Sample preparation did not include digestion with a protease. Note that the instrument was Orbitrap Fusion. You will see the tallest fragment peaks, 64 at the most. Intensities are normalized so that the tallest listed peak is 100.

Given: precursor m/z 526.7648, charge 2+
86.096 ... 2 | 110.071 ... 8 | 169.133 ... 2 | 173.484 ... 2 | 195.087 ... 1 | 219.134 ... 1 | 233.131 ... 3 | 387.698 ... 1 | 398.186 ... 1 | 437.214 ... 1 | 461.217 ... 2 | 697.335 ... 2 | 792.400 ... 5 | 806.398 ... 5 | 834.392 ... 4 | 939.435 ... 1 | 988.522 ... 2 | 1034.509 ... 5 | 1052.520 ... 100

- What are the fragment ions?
  86.096  imm. L/I
110.071  imm. H
219.134  y_2
233.131  a_2
387.698  y_7-H2O++
398.186  b_3
461.217  b_8++
697.335  b_6
792.400  y_7
806.398  a_7
834.392  b_7
1052.520  p

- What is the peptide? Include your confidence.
  1) M(+15.99)IHEIGHSL [99%]